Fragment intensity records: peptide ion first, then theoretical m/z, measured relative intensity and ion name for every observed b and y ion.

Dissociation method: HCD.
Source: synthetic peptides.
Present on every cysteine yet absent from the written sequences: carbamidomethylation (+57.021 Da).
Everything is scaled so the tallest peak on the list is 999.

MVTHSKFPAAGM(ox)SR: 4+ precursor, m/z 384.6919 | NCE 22
175.119	56	y1
205.097	57	y3++
231.116	95	b2
233.608	205	y4++
235.115	31	b4++
262.151	349	y2
269.126	171	y5++
277.811	9	b7+++
310.162	118	b8+++
333.841	138	b9+++
353.171	159	y7++
357.520	68	b10+++
376.527	26	b11+++
402.201	607	y11+++
409.186	270	y3
416.213	78	b7++
425.539	7	b12+++
435.884	426	y12+++
464.739	62	b8++
466.208	999	y4
468.907	820	y13+++
490.753	36	y9++
500.258	324	b9++
534.269	99	y10++
535.776	64	b10++
537.245	682	y5
564.287	101	b11++
602.798	85	y11++
608.282	81	y6
653.322	18	y12++
684.350	18	b6
705.335	48	y7
831.418	16	b7
852.403	11	y8

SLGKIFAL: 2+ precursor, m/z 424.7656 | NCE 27
132.102	225	y1
201.123	253	b2
203.139	93	y2
258.145	8	b3
350.207	32	y3
359.218	12	b7++
381.250	39	y7++
386.240	20	b4
463.292	24	y4
499.324	40	b5
591.386	26	y5
646.392	105	b6
648.408	999	y6
717.429	213	b7
761.492	35	y7

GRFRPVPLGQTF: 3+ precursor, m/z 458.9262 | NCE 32
166.086	751	y1
214.130	36	b2
259.153	21	b4++
267.134	234	y2
357.214	284	b6++
361.198	13	b3
405.740	106	b7++
462.282	361	b8++
490.793	971	b9++
517.299	28	b4
554.822	999	b10++
605.346	175	b11++
713.421	26	b6
810.473	12	b7
980.579	57	b9